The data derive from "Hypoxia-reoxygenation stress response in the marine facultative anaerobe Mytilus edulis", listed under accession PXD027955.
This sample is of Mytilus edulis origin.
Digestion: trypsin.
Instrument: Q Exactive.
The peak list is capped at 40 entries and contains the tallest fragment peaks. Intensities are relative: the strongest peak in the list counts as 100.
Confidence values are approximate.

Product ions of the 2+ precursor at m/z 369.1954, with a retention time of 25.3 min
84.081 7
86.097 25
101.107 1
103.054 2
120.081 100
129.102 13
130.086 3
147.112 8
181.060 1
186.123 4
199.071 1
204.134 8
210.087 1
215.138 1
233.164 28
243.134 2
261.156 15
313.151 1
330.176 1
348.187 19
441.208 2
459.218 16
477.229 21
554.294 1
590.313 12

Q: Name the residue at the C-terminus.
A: That is lysine (K).

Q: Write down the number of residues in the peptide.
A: 7 residues.

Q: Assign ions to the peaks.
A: 147.112 [y(1) +K], 204.134 [y(2) +G], 348.187 [y(4) +SG], 590.313 [y(6) +LE], 261.156 [b(2) +FL], 477.229 [b(4) +ES], 129.102 [y(1)-H2O], 130.086 [y(1)-NH3], 186.123 [y(2)-H2O], 330.176 [y(4)-H2O], 459.218 [b(4)-H2O], 233.164 [a(2)], 215.138 [int(LE-CO)], 243.134 [int(LE)], 84.081 [imm K-NH3], 86.097 [imm L/I], 101.107 [imm K], 120.081 [imm F]

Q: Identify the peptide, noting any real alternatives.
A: FLESGGK 99%